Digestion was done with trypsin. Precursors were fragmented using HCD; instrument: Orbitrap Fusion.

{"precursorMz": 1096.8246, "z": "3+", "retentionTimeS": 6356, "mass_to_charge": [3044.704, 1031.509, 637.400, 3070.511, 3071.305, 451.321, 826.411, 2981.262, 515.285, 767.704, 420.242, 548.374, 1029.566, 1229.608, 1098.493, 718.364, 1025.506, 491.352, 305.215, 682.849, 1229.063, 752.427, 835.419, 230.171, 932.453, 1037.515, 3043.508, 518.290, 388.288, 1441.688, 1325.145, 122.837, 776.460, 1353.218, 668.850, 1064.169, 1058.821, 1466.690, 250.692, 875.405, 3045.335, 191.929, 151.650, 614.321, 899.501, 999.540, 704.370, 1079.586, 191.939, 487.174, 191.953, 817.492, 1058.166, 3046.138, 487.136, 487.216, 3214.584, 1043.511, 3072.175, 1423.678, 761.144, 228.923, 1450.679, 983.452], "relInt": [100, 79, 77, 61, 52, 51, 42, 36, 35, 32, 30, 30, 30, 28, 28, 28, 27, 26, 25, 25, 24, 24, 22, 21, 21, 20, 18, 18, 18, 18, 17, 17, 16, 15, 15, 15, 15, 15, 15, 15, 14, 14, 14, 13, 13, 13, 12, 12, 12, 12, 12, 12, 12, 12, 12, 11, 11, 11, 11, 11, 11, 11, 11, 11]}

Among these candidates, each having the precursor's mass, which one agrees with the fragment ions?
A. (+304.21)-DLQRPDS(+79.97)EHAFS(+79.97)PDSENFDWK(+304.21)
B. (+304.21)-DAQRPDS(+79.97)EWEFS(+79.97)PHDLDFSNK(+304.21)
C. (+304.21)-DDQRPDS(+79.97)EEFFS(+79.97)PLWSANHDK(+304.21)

A.

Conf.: 99%
Assignments: 305.215 = intact tag; 420.242 = b1+; 451.321 = y1+; 515.285 = b6++; 614.321 = b8-H3PO4++; 637.400 = y2+; 682.849 = b9-H3PO4++; 718.364 = b10-H3PO4++; 752.427 = y3+; 817.492 = b4+; 875.405 = b12-H3PO4++; 899.501 = y4+; 1029.566 = b6+; 1064.169 = precursor-H3PO4+++; 1229.608 = y7+; 1423.678 = y9-H2O+; 1441.688 = y9+